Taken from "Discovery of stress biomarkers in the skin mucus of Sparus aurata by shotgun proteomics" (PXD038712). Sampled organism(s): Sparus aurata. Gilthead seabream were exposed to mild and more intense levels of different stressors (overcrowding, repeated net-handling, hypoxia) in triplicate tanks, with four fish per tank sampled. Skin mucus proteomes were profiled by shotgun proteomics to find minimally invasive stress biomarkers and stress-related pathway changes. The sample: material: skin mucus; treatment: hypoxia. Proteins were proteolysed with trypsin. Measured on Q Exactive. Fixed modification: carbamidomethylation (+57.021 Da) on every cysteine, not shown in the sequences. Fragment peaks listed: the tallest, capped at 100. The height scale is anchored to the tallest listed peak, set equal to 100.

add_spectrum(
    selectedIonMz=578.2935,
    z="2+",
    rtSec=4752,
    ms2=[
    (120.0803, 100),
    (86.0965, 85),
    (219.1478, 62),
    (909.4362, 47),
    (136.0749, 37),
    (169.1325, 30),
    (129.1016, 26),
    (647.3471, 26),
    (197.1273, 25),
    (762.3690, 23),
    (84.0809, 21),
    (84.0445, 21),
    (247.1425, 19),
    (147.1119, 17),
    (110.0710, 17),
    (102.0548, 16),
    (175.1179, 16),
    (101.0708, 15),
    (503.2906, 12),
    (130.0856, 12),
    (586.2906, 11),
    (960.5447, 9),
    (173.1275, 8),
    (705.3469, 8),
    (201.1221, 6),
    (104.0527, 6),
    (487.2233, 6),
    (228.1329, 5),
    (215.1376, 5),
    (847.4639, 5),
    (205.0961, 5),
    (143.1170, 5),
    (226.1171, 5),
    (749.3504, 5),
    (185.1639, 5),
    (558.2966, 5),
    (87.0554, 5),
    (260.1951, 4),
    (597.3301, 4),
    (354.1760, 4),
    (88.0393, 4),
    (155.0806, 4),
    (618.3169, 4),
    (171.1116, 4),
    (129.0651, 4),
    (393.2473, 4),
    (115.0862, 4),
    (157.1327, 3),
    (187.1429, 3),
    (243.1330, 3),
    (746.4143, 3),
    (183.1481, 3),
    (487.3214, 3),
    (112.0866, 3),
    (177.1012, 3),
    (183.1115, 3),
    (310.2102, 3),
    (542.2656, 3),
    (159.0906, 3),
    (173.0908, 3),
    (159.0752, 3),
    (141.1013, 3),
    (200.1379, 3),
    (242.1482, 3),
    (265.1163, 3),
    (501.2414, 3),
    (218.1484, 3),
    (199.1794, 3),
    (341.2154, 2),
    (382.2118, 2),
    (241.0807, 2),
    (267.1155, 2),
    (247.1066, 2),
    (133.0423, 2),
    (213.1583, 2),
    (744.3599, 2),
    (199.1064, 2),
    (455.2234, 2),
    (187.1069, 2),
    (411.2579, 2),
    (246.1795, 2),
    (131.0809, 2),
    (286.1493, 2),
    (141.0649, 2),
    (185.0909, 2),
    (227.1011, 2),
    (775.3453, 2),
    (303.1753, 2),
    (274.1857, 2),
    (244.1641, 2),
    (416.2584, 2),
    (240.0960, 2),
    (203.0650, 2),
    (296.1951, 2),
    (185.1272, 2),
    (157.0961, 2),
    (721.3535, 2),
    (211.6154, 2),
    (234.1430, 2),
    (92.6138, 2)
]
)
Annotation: {"y1 +R": 175.1179, "y2 +Q": 303.1753, "y3 +L": 416.2584, "y4 +S": 503.2906, "y5 +D": 618.3169, "y6 +S": 705.3469, "y7 +G": 762.3690, "y8 +F": 909.4362, "y8(2+)": 455.2234, "b2 +FV": 247.1425, "y2-NH3": 286.1493, "y7-H2O": 744.3599, "a2": 219.1478, "internal-SL-CO": 173.1275, "internal-FG-CO": 177.1012, "internal-SL-H2O": 183.1115, "internal-SL": 201.1221, "internal-SD": 203.0650, "internal-FG": 205.0961, "internal-LQ": 242.1482, "imm. Q-NH3": 84.0445, "imm. L/I": 86.0965, "imm. D": 88.0393, "imm. Q": 101.0708, "imm. R-NH3": 112.0866, "imm. F": 120.0803}
Peptide call: FVFGSDSLQR
P(correct): 99%
Mods: none | Molecular formula: C52H78N14O16 | Precursor mass error: +0.4 ppm | Bonds covered: 8 of 9 | Protein match: E3 SUMO-protein ligase RanBP2 (RANBP2, A0A671X3V7) | Residues: 2390-2399 | Order not shown by the fragments: F1-V2